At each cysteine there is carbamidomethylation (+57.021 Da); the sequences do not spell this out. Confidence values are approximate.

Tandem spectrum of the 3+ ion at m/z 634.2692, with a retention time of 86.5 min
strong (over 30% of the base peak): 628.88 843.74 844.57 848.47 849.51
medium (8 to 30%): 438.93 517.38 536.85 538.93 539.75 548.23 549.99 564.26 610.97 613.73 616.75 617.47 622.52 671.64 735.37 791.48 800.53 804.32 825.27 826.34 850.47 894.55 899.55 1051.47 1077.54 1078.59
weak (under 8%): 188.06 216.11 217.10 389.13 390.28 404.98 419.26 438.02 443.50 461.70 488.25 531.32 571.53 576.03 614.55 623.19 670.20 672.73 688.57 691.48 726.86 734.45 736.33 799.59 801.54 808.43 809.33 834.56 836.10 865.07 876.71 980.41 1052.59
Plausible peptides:
- NTSEQDQPMGGWEMIR and a sodium ion in place of a proton (+21.982 Da), position not fixed by the fragments 0.90
Taxon: Homo sapiens
Fragment matches: 188.06 (a2), 216.11 (b2), 419.26 (y3), 461.70 (b8(2+)), 531.32 (y4-NH3), 538.93 (y9(2+)), 548.23 (y4), 671.64 (y11(2+)), 734.45 (y5), 735.37 (y12(2+)), 791.48 (y6), 825.27 (b7), 826.34 (b7 M+1), 843.74 (y14(2+)), 848.47 (y7), 849.51 (y7 M+1)

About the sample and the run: The sample analysed here came from Homo sapiens. Experimental condition: strain: HEK293 Flp-In T-REx; material: centrosome-nucleus complexes; extract: streptavidin pull-down (BioID). Digest: trypsin. Instrument = Orbitrap Fusion; fragmentation = CID. Fragment masses are of low resolution, good to about 0.5 m/z.